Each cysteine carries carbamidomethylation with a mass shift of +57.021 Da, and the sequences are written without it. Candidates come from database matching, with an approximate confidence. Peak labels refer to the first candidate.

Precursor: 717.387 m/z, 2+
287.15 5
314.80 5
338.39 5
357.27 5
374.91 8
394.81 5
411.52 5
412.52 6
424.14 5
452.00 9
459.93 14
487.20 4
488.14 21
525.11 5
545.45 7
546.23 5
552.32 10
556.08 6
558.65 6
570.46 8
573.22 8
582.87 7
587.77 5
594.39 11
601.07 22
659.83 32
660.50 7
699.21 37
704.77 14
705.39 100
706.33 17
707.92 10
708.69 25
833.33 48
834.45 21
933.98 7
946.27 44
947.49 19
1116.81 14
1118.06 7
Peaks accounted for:
705.39 y6
833.33 y7 +K
946.27 y8 +L
1116.81 y10 +GL
558.65 y10++
594.39 y11++ +A
659.83 y12++ +M
374.91 b4
488.14 b5 +L
601.07 b6 +L
459.93 a5
573.22 a6
706.33 y6 13C
834.45 y7 13C
Suggested sequence: DMAGLLKPQAAYR (confidence 99%)
PTMs: none
Molecular formula: C63H104N18O18S
Monoisotopic mass: 1432.7497 Da
Share of listed intensity explained: 61%
Backbone bonds with an ion: 7 of 12
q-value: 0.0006
Protein: Pyruvate carboxylase (C8U37_10548, A0A2T5IMW3)
Position in protein: 708-720
Species: Trichococcus patagoniensis
Measured neutral mass: 1432.759 Da

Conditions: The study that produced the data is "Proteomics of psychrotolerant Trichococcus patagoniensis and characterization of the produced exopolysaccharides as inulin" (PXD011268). Organism(s): Trichococcus patagoniensis. Recorded for this sample: strain: DSM 18806T; material: cells; treatment: growth at 30 °C; extract: French press lysate, in-gel tryptic digest; fraction: gel slice d. The protease here was trypsin. Precursors were fragmented using CID; instrument: LTQ Orbitrap. The fragment scans are low resolution (about ±0.5 m/z).